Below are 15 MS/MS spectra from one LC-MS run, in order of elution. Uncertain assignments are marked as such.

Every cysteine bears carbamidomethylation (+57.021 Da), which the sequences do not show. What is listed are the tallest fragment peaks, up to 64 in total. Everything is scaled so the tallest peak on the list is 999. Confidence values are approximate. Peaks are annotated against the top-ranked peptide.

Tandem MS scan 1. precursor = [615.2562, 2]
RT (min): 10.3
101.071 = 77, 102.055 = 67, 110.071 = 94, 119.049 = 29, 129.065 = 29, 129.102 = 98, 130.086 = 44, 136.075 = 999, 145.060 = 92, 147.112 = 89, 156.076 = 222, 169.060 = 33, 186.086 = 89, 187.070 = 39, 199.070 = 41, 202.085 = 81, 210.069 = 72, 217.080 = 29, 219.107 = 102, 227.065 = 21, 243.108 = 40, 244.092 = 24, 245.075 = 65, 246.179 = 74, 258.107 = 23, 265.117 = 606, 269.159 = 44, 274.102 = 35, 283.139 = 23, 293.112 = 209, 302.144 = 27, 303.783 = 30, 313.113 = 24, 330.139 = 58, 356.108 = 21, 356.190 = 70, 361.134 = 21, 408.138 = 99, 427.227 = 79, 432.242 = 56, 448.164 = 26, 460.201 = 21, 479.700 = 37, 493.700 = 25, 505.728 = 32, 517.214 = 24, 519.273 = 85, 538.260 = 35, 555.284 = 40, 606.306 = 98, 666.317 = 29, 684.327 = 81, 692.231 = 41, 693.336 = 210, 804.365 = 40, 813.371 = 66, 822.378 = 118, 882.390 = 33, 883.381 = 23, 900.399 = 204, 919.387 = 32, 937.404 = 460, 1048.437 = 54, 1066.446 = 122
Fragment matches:
  147.112 y1+ +K
  246.179 y2+ +V
  432.242 y4+ +GE
  519.273 y5+ +S
  606.306 y6+ +S
  693.336 y7+ +S
  822.378 y8+ +E
  937.404 y9+ +D
  1066.446 y10+ +E
  293.112 b2+ +YE
  408.138 b3+ +D
  129.102 y1-H2O+
  130.086 y1-NH3+
  804.365 y8-H2O+
  919.387 y9-H2O+
  460.201 y9-H2O++
  1048.437 y10-H2O+
  265.117 a2+
  145.060 internal SG
  169.060 internal GE-H2O
  187.070 internal GE
  199.070 internal ES-H2O
  217.080 internal ES
  227.065 internal ED-H2O
  245.075 internal ED
  274.102 internal SGE
  361.134 internal SSGE
  102.055 imm(E)
  136.075 imm(Y)
Rank 1: YEDESSSGEVK (confidence 90%)

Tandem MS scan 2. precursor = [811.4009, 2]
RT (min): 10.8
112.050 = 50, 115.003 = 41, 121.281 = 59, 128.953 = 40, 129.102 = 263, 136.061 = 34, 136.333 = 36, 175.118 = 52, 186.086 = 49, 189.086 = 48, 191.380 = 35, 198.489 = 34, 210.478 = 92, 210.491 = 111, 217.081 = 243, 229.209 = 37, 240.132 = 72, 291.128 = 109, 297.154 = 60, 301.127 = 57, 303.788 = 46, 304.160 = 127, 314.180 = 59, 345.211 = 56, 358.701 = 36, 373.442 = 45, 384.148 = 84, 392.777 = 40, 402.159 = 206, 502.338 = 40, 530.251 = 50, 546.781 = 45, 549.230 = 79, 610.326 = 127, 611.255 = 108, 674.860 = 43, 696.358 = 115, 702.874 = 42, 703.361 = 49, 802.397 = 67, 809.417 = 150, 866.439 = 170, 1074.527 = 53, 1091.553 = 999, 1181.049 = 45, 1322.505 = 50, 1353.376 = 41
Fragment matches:
  175.118 y1+ +R
  809.417 y9+
  866.439 y10+ +G
  1091.553 y12+ +PQ
  610.326 y13++ +K
  702.874 y15++ +GQ
  217.081 b2+ +SE
  402.159 b4+ +GQ
  530.251 b5+ +K
  1074.527 y12-NH3+
  384.148 b4-H2O+
  189.086 a2+
  802.397 precursor-NH3++
  186.086 internal GQ
  314.180 internal GQK
Rank 1: SEGQKPQGPPGTAGGPR with an M+1 precursor (confidence 85%)

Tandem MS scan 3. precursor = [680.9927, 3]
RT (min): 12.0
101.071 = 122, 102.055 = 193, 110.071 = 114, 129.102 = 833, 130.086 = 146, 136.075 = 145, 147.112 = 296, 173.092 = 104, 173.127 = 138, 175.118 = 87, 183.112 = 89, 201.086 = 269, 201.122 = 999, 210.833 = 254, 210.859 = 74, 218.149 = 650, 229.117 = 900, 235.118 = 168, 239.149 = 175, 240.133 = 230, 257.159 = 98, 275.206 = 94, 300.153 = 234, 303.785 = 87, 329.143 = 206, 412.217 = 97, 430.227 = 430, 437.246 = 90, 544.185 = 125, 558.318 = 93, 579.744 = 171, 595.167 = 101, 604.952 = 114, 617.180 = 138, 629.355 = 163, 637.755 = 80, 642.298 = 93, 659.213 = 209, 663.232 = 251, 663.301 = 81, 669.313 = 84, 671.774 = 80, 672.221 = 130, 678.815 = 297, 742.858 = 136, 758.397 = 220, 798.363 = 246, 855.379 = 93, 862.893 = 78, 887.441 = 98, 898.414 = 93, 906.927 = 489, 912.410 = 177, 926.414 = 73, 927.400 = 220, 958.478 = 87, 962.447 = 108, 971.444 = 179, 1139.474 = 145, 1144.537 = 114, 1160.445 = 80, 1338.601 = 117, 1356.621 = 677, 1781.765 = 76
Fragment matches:
  147.112 y1+ +K
  218.149 y2+ +A
  430.227 y4+ +PD
  558.318 y5+ +K
  629.355 y6+ +A
  758.397 y7+ +E
  887.441 y8+ +E
  958.478 y9+ +A
  1144.537 y11+ +GE
  1356.621 y13+ +PN[Deamidated]
  678.815 y13++
  742.858 y14++ +K
  906.927 y17++ +AEQ
  604.952 y17+++
  971.444 y18++ +E
  229.117 b2+ +VE
  300.153 b3+ +A
  912.410 b17++
  129.102 y1-H2O+
  130.086 y1-NH3+
  412.217 y4-H2O+
  1338.601 y13-H2O+
  862.893 y16-NH3++
  898.414 y17-NH3++
  962.447 y18-H2O++
  201.122 a2+
  173.092 internal EA-CO
  201.086 internal EA
  257.159 internal QK
  329.143 internal AEQ
  101.071 imm(Q)
  102.055 imm(E)
Rank 1: VEAEQKPN[Deamidated]GEAEEAKPDAK (confidence 95%)

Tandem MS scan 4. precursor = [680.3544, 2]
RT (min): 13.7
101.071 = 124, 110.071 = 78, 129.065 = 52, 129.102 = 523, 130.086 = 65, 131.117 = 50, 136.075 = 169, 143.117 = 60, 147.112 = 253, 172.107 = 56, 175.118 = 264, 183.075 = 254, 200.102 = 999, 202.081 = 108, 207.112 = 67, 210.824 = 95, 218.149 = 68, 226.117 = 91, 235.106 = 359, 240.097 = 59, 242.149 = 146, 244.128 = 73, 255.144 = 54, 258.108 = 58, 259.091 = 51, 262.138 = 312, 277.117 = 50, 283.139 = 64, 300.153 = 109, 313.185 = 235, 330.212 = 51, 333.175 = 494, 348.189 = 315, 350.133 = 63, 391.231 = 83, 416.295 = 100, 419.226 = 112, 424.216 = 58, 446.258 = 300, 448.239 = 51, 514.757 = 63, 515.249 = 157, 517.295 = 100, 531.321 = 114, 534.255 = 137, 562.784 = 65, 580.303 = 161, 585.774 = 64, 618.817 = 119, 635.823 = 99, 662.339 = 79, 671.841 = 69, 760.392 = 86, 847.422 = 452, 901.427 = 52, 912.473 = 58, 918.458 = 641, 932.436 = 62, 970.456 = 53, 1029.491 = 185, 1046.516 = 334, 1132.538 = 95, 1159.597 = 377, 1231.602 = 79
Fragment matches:
  147.112 y1+ +K
  218.149 y2+ +A
  448.239 y4+ +ET
  1132.538 y10+
  1231.602 y11+ +V
  912.473 b8+
  129.102 y1-H2O+
  130.086 y1-NH3+
  562.784 b10-H2O++
  671.841 precursor-NH3++
  101.071 imm(Q)
Rank 1: KVNEEQAIETAK (confidence 75%)

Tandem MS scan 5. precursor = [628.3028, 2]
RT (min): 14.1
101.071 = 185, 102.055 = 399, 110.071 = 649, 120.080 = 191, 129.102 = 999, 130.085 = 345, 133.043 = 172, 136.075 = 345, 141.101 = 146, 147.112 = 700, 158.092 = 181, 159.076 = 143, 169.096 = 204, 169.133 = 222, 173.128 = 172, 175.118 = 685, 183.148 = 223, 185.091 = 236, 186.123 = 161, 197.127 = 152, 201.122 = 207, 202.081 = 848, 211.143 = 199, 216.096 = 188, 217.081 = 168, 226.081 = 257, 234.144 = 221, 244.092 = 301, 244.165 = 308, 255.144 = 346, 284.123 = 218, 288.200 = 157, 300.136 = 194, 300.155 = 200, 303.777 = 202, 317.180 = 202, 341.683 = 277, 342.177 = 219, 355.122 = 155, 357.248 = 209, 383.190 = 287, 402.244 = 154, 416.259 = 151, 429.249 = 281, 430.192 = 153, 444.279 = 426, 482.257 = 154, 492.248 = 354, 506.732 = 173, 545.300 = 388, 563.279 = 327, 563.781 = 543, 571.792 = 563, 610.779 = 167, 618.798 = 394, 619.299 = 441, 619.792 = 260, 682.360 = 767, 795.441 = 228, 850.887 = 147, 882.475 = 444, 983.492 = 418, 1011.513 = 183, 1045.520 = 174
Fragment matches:
  175.118 y1+ +R
  288.200 y2+ +L
  416.259 y3+ +Q
  545.300 y4+ +E
  682.360 y5+ +H
  341.683 y5++
  795.441 y6+ +L
  882.475 y7+ +S
  1011.513 y8+ +E
  563.279 y9++ +N
  244.092 b2+ +EN
  158.092 y1-NH3+
  226.081 b2-H2O+
  355.122 b3-H2O+
  102.055 a1+
  216.096 a2+
  618.798 precursor-H2O++
  101.071 imm(Q)
  110.071 imm(H)
  563.781 y9++ iso1
  619.299 precursor-H2O++ iso1
Rank 1: ENESLHEQLR with an M+1 precursor (confidence 90%)

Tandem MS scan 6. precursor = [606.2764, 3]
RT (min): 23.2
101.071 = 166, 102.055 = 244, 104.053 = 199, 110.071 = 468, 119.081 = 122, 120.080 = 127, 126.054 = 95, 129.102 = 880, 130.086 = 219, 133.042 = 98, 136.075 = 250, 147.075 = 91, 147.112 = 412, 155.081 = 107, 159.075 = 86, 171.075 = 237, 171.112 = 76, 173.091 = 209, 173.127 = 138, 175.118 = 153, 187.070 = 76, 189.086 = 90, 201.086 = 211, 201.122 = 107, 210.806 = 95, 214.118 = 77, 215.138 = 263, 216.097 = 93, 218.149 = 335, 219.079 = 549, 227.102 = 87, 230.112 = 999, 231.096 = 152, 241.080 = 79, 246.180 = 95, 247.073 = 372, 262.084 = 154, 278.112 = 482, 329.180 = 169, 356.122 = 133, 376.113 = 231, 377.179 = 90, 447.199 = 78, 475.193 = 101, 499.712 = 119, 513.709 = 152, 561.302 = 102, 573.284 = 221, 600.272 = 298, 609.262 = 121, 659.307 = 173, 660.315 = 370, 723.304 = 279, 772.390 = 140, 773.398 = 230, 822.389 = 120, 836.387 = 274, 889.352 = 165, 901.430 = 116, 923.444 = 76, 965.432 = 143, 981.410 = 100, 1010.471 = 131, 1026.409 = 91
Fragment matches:
  147.112 y1+ +K
  218.149 y2+ +A
  573.284 y5+ +PEE
  660.315 y6+ +S
  773.398 y7+ +L
  129.102 y1-H2O+
  130.086 y1-NH3+
  201.122 y2-NH3+
  329.180 y3-H2O+
  241.080 b2-H2O+
  889.352 b7-H2O+
  1026.409 b8-H2O+
  513.709 b8-H2O++
  102.055 a1+
  231.096 a2+
  600.272 precursor-H2O+++
  110.071 imm(H)
  120.080 imm(F)
Rank 1: EEKEEFDHLSPEEAK (confidence 90%)

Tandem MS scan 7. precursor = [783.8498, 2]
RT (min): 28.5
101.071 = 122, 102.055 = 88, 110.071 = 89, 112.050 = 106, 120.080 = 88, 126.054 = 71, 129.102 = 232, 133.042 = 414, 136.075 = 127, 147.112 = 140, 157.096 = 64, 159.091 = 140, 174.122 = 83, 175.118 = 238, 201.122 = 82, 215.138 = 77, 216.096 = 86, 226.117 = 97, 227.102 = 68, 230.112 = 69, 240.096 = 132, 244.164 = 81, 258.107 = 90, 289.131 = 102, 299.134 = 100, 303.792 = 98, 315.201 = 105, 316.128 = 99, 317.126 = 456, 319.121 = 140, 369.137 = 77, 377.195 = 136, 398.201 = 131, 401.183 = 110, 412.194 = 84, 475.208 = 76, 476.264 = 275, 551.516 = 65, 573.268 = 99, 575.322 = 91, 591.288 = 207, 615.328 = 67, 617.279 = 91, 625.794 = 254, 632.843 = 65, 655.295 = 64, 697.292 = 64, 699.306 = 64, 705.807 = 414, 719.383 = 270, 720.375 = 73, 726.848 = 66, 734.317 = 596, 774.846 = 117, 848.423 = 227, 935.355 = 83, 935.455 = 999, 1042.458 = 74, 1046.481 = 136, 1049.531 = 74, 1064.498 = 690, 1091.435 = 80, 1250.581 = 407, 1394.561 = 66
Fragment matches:
  175.118 y1+ +R
  377.195 y3+ +AM
  476.264 y4+ +V
  591.288 y5+ +D
  719.383 y6+ +K
  848.423 y7+ +E
  935.455 y8+ +S
  1064.498 y9+ +E
  1250.581 y10+ +W
  625.794 y10++
  705.807 y11++ +C
  734.317 y12++ +G
  157.096 b2+ +VG
  317.126 b3+ +C
  1091.435 b9+
  1046.481 y9-H2O+
  617.279 y10-NH3++
  697.292 y11-NH3++
  129.102 a2+
  289.131 a3+
  774.846 precursor-H2O++
  316.128 internal WE
  102.055 imm(E)
  133.042 imm(C(cam))
  159.091 imm(W)
Rank 1: VGCWESEKDVAMR (confidence 99%)

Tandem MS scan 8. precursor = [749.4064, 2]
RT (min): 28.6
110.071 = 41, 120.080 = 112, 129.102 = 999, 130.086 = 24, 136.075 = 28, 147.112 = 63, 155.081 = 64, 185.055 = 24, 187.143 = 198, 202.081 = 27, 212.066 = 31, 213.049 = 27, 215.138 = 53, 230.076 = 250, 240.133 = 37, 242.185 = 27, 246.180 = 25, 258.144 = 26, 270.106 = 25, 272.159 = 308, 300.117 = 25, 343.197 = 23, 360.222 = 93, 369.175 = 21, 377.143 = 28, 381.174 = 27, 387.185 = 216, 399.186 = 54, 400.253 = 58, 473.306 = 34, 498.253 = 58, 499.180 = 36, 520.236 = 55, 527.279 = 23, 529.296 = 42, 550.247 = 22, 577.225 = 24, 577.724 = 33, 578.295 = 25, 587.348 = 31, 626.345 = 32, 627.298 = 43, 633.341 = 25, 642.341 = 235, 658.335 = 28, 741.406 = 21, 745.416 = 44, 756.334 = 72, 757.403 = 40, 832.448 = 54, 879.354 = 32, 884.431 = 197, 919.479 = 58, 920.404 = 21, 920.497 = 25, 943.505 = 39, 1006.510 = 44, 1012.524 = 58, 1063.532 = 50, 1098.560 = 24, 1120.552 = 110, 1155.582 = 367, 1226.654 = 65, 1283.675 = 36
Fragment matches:
  272.159 y3+ +PGV
  400.253 y4+ +K
  529.296 y5+ +E
  658.335 y6+ +E
  757.403 y7+ +V
  943.505 y9+ +SV
  1155.582 y11+ +PD
  578.295 y11++
  1283.675 y12+ +K
  215.138 b2+ +TI
  642.341 b6+
  741.406 b7+ +V
  1098.560 b10+ +VEE
  1226.654 b11+ +K
  633.341 y12-H2O++
  187.143 a2+
  300.117 internal PDS
  369.175 internal EEK-H2O
  387.185 internal EEK
  399.186 internal PDSV
  498.253 internal PDSVV
  627.298 internal PDSVVE
Rank 1: TIKPDSVVEEKPGV (confidence 99%)

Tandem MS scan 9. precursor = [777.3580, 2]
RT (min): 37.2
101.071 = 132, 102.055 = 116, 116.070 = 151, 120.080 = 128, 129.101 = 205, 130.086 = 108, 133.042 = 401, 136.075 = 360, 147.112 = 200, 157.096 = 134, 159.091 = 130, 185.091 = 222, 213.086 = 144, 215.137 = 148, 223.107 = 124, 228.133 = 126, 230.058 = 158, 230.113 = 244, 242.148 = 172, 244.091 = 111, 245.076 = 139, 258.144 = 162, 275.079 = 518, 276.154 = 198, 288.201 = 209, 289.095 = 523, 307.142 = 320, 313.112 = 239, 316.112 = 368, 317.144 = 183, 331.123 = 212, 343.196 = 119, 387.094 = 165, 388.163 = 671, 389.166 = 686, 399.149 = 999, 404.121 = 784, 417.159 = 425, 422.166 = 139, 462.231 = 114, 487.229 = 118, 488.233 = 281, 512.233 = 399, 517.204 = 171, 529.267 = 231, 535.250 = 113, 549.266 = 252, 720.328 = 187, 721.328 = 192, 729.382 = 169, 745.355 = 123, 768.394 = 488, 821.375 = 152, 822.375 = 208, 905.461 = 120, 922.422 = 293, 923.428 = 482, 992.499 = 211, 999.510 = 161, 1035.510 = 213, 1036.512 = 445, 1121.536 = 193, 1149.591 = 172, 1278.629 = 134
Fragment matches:
  147.112 y1+ +K
  276.154 y2+ +E
  462.231 y3+ +W
  549.266 y4+ +S
  905.461 y8+
  992.499 y9+ +S
  1121.536 y10+ +E
  185.091 b2+ +SP
  129.101 y1-H2O+
  130.086 y1-NH3+
  157.096 a2+
  258.144 a3+
  745.355 precursor-CH4SO++
  102.055 imm(E)
  159.091 imm(W)
Rank 1: SPTM[Oxidation]ESGSIVSWEK (confidence 90%)

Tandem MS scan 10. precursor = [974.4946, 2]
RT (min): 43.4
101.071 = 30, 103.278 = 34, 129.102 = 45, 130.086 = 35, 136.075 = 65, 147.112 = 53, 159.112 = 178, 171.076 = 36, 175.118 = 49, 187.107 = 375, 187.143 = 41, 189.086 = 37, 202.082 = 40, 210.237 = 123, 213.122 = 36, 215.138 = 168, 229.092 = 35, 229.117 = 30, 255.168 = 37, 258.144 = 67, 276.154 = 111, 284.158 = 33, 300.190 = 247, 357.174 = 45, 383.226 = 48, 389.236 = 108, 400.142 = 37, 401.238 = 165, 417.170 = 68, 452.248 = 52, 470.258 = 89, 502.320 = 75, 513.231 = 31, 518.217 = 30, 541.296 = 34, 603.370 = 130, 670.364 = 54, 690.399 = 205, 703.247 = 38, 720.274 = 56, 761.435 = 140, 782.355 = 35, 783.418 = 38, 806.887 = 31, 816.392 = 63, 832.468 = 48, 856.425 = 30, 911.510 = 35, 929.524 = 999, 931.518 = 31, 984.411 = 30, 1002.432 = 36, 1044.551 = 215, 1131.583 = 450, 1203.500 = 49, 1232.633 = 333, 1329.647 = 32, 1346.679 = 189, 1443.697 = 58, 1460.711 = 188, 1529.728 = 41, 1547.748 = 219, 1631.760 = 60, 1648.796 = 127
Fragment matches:
  147.112 y1+ +K
  276.154 y2+ +E
  389.236 y3+ +L
  502.320 y4+ +L
  603.370 y5+ +T
  690.399 y6+ +S
  761.435 y7+ +A
  832.468 y8+ +A
  929.524 y9+ +P
  1044.551 y10+ +D
  1131.583 y11+ +S
  1232.633 y12+ +T
  1346.679 y13+ +N
  1460.711 y14+ +N
  1547.748 y15+ +S
  1648.796 y16+ +T
  187.107 b2+ +SV
  300.190 b3+ +I
  401.238 b4+ +T
  129.102 y1-H2O+
  130.086 y1-NH3+
  258.144 y2-H2O+
  911.510 y9-H2O+
  1329.647 y13-NH3+
  1443.697 y14-NH3+
  1529.728 y15-H2O+
  1631.760 y16-NH3+
  816.392 y16-NH3++
  383.226 b4-H2O+
  470.258 b5-H2O+
  1002.432 b10-NH3+
  159.112 a2+
  171.076 internal TS-H2O
  187.143 internal IT-CO
  189.086 internal TS
  202.082 internal SN
  215.138 internal IT
  229.092 internal NN
  417.170 internal TSNN
  541.296 internal PAASTL
Rank 1: SVITSNNTSDPAASTLLEK (confidence 99%)

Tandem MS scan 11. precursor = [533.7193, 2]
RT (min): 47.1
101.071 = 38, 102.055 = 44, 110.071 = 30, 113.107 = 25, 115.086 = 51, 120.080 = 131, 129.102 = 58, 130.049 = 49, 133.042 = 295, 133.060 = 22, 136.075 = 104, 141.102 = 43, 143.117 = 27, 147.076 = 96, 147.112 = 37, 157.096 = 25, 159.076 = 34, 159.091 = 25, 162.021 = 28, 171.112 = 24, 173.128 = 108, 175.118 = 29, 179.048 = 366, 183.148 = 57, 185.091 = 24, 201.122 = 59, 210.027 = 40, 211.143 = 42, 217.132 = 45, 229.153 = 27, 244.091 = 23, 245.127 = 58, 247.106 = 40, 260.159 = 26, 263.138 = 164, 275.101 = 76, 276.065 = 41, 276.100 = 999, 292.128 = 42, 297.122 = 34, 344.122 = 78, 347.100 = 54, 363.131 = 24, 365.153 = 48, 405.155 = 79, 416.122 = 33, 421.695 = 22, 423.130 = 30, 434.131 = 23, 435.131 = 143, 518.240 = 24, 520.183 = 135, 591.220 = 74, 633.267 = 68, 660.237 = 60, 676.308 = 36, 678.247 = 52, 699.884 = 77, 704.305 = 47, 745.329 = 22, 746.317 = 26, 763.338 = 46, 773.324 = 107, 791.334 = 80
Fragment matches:
  179.048 y1+ +C
  276.100 y2+ +P
  363.131 y3+ +S
  211.143 b2+ +LP
  518.240 b4+ +FC
  633.267 b5+ +D
  704.305 b6+ +A
  791.334 b7+ +S
  773.324 b7-H2O+
  183.148 a2+
  676.308 a6+
  763.338 a7+
  347.100 internal CDA
  405.155 internal PFC
  423.130 internal FCD
  434.131 internal CDAS
  520.183 internal PFCD
  591.220 internal PFCDA
  678.247 internal PFCDAS
  120.080 imm(F)
  133.042 imm(C(cam))
Rank 1: LPFCDASPC (confidence 99%)

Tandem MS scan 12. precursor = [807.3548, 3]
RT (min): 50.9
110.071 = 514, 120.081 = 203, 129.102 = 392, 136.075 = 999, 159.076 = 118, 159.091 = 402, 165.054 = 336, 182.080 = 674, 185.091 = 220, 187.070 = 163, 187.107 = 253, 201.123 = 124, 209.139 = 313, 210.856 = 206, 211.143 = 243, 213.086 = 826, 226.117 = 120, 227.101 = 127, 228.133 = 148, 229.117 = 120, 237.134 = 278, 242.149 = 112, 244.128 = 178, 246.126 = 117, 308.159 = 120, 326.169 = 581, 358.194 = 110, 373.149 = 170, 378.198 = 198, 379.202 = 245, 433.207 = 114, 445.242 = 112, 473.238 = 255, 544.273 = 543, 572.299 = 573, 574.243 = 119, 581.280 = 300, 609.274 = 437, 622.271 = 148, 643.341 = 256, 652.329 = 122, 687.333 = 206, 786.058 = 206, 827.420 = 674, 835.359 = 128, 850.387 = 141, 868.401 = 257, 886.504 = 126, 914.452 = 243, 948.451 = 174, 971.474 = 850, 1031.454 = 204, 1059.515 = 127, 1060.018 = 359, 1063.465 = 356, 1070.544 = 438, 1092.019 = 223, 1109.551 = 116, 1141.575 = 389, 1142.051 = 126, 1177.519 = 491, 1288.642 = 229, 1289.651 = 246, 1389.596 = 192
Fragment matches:
  182.080 y1+ +Y
  652.329 y5+
  868.401 y7+ +SE
  1031.454 y8+ +Y
  622.271 y10++ +PD
  187.070 b2+ +GE
  373.149 b3+ +W
  609.274 b5+ +VH
  948.451 b8+ +PEI
  1177.519 b10+ +DN
  1389.596 b12+ +PD
  850.387 y7-H2O+
  159.076 a2+
  581.280 a5+
  110.071 imm(H)
  136.075 imm(Y)
  159.091 imm(W)
Rank 1: GEWVHPEIDNPDYSEDKNLY (confidence 99%)

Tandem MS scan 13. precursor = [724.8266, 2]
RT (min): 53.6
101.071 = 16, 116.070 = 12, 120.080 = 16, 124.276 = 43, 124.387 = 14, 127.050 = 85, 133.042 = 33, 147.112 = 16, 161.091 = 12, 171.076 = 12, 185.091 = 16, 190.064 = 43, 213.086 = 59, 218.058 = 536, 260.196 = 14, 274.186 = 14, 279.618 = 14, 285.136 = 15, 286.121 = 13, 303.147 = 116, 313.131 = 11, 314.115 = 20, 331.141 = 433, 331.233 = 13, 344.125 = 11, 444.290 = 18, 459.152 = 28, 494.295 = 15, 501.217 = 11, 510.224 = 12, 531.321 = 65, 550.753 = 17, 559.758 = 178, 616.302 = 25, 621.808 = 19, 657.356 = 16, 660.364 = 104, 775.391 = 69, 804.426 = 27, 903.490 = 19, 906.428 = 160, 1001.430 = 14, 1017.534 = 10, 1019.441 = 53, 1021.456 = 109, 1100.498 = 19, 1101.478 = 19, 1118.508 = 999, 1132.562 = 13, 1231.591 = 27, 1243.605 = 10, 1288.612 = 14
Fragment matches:
  274.186 y2+ +RV
  444.290 y4+ +GL
  531.321 y5+ +S
  660.364 y6+ +E
  775.391 y7+ +D
  906.428 y8+ +M
  1021.456 y9+ +D
  1118.508 y10+ +P
  559.758 y10++
  1231.591 y11+ +L
  616.302 y11++
  1288.612 y12+ +G
  218.058 b2+ +CG
  331.141 b3+ +L
  1100.498 y10-H2O+
  1101.478 y10-NH3+
  550.753 y10-H2O++
  313.131 b3-H2O+
  133.042 a1+
  190.064 a2+
  303.147 a3+
  185.091 internal PD-CO
  213.086 internal PD
  344.125 internal PDM
  459.152 internal PDMD
Rank 1: CGLPDMDESGLRV (confidence 99%)

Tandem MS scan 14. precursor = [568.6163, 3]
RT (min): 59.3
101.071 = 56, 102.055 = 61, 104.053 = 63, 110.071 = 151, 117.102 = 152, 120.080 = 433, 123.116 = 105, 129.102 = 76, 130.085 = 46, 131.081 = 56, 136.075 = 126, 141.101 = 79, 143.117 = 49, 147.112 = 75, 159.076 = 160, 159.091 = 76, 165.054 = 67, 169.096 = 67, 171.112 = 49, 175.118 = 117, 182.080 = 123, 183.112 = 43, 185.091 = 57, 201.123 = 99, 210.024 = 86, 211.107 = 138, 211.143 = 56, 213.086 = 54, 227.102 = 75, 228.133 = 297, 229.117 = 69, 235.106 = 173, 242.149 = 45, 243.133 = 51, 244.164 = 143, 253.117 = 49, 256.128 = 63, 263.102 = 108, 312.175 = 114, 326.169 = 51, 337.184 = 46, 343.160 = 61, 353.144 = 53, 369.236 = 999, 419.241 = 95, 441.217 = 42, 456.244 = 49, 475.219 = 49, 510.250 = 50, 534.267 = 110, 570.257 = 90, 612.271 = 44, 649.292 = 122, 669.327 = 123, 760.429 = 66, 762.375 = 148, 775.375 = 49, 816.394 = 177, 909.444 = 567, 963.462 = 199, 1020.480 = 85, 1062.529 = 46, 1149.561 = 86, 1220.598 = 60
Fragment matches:
  175.118 y1+ +R
  312.175 y2+ +H
  441.217 y3+ +E
  570.257 y4+ +E
  669.327 y5+ +V
  816.394 y6+ +F
  963.462 y7+ +F
  1062.529 y8+ +V
  1149.561 y9+ +S
  1220.598 y10+ +A
  159.076 b2+ +TG
  131.081 a2+
  244.164 a3+
  256.128 internal PAS
  326.169 internal LDP
  102.055 imm(E)
  110.071 imm(H)
  120.080 imm(F)
Rank 1: TGLDPASVFFVEEHR (confidence 99%)

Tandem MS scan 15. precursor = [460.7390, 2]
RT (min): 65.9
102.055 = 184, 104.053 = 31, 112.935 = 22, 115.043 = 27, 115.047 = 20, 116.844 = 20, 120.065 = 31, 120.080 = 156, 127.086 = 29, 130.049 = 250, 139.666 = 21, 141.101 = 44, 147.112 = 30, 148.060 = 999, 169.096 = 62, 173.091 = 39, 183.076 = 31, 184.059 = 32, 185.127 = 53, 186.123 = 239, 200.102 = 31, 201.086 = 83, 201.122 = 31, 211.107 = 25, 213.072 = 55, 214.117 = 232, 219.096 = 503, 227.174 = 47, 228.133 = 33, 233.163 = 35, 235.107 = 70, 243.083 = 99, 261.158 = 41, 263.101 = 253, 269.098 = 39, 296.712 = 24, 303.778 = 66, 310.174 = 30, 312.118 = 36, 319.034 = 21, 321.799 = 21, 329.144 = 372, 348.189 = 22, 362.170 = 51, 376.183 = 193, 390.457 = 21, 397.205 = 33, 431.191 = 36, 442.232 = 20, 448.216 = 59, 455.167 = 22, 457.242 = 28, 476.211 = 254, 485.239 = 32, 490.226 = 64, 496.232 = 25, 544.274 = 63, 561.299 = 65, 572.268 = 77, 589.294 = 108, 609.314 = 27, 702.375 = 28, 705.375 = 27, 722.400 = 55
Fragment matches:
  148.060 y1+ +E
  219.096 y2+ +A
  214.117 b2+ +NV
  329.144 b3+ +D
  476.211 b4+ +F
  589.294 b5+ +L
  702.375 b6+ +I
  130.049 y1-H2O+
  201.086 y2-H2O+
  312.118 b3-NH3+
  572.268 b5-NH3+
  186.123 a2+
  448.216 a4+
  561.299 a5+
  185.127 internal IA
  227.174 internal LI
  233.163 internal FL-CO
  235.107 internal DF-CO
  261.158 internal FL
  263.101 internal DF
  362.170 internal VDF
  376.183 internal DFL
  102.055 imm(E)
  120.080 imm(F)
Rank 1: NVDFLIAE (confidence 99%)

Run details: Sample from Actinia fragacea. Conditions of this sample: extract: SDT buffer protein extract, trypsin digest. enzyme=trypsin. Acquired on Q Exactive HF with HCD.